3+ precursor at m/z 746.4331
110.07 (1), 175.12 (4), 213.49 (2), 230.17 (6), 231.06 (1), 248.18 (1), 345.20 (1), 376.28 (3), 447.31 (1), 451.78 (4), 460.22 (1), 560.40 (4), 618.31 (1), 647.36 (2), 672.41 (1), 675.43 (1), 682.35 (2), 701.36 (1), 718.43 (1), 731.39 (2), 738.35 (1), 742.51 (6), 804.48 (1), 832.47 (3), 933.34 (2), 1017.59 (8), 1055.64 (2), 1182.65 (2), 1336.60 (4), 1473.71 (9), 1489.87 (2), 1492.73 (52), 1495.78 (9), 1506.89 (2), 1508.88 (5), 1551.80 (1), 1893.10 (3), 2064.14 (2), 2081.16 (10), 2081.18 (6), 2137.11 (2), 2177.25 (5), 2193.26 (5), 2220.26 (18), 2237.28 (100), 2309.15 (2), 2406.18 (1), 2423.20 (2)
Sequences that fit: {"[+229.1629]-DC[+57.0215]ILPPTRPTDK[+229.1629]PLR": 0.85}
PTMs: a TMT 6/10/11-plex tag on the N-terminus, carbamidomethylation on C2 and a TMT 6/10/11-plex tag on K12
Molecular formula: C93[13C]8H171N25[15N]2O27S
Share of listed intensity explained: 45%
Cleavages seen: 6 of 14
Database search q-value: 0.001
Observed mass: 2236.277 Da
Residues whose order the peaks leave open: C2-I3, P5-R8, P9-D11, K12-L14
Peak identities:
175.12 → y1
742.51 → y4
1055.64 → y7
1506.89 → y11
1893.10 → y14
345.20 → b1
618.31 → b3
731.39 → b4
1182.65 → b8
1495.78 → b11
1489.87 → y11-NH3
2237.28 → parent
230.17 → tag ion

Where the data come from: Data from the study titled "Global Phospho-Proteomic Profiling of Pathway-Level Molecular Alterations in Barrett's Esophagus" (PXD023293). Organism(s): Homo sapiens. The sample: material: esophageal biopsy; multiplexed: Barrett's esophagus, paired adjacent normal and non-Barrett's control biopsies. Digestion was done with trypsin. MS/MS acquired on Q Exactive HF-X. Fragment m/z values are singly charged equivalents where a charge could be assigned, and as recorded otherwise.